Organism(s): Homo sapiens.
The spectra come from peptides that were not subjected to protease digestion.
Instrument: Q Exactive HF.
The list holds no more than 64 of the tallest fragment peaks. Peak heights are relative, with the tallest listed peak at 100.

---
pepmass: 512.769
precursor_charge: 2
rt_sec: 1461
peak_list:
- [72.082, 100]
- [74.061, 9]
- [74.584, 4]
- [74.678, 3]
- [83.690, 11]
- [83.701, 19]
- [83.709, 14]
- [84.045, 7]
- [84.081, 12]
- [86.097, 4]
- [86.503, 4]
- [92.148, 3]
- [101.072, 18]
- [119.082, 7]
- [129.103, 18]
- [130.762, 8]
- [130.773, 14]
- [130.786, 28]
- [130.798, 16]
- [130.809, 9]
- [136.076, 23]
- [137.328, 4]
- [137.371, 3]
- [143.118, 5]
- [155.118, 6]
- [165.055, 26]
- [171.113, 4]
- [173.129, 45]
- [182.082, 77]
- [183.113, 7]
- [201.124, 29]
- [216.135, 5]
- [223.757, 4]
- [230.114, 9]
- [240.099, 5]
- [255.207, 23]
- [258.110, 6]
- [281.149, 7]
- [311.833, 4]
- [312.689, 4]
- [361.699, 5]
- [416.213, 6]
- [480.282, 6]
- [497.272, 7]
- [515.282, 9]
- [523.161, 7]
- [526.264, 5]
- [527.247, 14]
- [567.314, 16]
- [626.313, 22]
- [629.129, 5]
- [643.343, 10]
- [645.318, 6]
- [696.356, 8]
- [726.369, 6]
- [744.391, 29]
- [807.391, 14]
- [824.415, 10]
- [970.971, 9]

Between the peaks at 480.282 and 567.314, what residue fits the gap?
The observed gap, 87.032, agrees with the residue mass of serine (S), 87.032.

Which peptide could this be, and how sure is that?
VTQESKAVY
Confidence in the match: confident
Lower-ranked matches: n/a

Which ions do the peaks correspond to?
72.082 = V immonium; 74.061 = T immonium; 84.045 = E-H2O immonium; 84.081 = K-NH3 immonium; 101.072 = Q immonium; 136.076 = Y immonium; 143.118 = AV-CO internal; 171.113 = AV internal; 173.129 = a2; 182.082 = y1; 183.113 = b2-H2O; 201.124 = b2; 216.135 = SK internal; 230.114 = TQ internal; 240.099 = QE-H2O internal; 258.110 = QE internal; 281.149 = y2; 416.213 = ESKA internal; 480.282 = y4; 527.247 = b5-H2O; 567.314 = y5; 696.356 = y6; 744.391 = b7; 807.391 = y7-NH3; 824.415 = y7